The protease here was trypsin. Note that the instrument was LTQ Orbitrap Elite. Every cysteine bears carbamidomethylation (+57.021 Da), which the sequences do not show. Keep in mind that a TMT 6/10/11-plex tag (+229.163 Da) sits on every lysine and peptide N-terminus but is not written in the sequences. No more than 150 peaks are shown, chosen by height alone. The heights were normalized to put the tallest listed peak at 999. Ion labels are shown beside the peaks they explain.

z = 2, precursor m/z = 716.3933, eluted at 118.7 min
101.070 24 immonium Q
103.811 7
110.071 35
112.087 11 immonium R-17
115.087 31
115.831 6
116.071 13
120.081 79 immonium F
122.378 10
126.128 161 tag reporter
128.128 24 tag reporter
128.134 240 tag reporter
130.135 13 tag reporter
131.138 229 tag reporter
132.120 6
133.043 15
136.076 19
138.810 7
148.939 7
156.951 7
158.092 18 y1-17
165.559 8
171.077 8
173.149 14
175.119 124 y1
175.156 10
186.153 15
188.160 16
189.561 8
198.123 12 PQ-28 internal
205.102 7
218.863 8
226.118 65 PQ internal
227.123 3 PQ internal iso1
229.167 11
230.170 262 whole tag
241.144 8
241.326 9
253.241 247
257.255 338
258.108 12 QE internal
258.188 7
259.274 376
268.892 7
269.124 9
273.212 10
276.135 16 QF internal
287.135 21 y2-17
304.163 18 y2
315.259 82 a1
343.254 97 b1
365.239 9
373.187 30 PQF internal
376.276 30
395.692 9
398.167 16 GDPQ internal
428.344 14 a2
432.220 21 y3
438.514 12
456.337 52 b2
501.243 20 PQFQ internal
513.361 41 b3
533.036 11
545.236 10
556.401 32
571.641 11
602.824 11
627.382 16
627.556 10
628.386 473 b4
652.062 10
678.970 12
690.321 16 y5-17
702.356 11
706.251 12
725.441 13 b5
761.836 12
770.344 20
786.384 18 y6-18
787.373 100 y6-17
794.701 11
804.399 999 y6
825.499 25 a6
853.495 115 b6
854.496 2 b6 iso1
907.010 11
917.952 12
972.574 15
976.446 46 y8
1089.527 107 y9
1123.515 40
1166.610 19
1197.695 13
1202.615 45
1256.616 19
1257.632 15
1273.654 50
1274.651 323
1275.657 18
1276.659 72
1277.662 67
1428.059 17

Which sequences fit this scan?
{"LLGDPQFQER": "99%"}

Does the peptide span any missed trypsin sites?
No site was missed.

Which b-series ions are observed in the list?
b1, b2, b3, b4, b5 and b6.

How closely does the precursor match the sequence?
Using the theoretical m/z of 716.3933, one obtains an error of 0.0 ppm.